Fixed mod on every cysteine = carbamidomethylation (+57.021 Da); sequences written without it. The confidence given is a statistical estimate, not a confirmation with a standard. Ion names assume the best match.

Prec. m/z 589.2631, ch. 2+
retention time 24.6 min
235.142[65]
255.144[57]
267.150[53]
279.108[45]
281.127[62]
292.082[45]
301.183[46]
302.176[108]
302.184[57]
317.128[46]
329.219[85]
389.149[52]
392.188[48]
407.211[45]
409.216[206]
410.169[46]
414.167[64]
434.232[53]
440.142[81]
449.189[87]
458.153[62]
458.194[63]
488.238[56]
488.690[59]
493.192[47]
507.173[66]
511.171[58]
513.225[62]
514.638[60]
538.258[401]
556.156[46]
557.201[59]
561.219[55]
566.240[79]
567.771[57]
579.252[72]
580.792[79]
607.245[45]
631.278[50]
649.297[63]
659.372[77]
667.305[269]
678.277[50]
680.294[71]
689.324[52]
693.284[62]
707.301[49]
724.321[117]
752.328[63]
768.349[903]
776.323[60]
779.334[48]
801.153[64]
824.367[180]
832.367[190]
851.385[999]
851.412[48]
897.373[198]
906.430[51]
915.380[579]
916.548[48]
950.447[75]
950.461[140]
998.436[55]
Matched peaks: {"409.216": "y3", "538.258": "y4", "667.305": "y5", "768.349": "y6", "915.380": "y7", "458.194": "y7^2", "410.169": "b3", "392.188": "y3-NH3", "851.385": "y7-CH4SO", "897.373": "y7-H2O", "449.189": "y7-H2O^2", "950.447": "y8-CH4SO", "235.142": "a2", "493.192": "internal EEFS", "507.173": "internal M[Oxidation]TEE"}
First choice: YVM[Oxidation]TEEFSR
ID confidence: 0.99
Molecular formula: C51H76N12O18S | Cleavages seen: 5 of 8 | Order not fixed by the main ion series: Y1-V2, F7-R9

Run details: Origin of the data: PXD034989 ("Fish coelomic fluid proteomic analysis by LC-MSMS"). The proteins underwent trypsin digestion. The spectra were recorded on timsTOF Pro.